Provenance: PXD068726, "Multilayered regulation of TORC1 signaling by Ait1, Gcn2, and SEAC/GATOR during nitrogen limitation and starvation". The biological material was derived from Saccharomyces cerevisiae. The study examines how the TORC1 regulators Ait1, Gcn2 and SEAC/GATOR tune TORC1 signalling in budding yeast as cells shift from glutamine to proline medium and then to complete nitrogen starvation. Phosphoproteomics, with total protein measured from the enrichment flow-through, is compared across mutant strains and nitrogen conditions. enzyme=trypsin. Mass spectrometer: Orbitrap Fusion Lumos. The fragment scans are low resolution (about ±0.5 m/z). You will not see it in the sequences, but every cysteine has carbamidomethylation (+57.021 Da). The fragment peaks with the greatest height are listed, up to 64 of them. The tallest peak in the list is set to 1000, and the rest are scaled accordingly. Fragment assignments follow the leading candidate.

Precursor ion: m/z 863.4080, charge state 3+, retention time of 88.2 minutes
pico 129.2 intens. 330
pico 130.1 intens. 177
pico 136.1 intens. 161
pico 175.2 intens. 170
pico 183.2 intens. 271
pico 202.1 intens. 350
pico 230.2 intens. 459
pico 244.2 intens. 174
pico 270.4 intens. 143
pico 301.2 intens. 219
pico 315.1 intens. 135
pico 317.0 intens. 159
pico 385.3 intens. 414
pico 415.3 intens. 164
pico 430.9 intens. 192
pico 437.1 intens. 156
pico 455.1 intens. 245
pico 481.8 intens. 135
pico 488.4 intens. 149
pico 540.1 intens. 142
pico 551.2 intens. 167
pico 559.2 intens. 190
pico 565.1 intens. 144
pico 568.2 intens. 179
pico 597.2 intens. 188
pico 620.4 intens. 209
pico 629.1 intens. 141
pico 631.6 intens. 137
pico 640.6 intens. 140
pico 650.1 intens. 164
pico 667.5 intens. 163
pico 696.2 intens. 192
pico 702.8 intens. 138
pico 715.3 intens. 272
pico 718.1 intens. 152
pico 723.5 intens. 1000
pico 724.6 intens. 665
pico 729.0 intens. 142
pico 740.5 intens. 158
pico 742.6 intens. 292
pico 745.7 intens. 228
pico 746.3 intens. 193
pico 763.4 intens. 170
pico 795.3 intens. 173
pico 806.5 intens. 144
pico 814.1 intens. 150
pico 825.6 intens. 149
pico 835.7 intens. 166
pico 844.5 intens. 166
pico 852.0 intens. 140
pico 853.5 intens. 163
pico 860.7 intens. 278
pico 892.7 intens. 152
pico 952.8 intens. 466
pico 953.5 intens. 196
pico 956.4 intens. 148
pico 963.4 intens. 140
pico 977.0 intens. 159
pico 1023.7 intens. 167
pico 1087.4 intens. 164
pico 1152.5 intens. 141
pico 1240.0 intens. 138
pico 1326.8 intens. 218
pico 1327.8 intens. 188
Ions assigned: 175.2 y1 | 270.4 y4^2 | 667.5 y6 | 814.1 y17^2 | 481.8 b10^2 | 763.4 y8-H2O | 230.2 a3
Possible sequences:
* SAVVSGSSRMSCVARSGGAGGGACGFR (confidence 90%)
Precursor error: +8.5 ppm; Explained intensity: 10%; Backbone bonds with an ion: 4 of 26; Observed mass: 2587.202 Da; Order taken from the database: S1-M10, S11-G21, G22-A23, C24-F26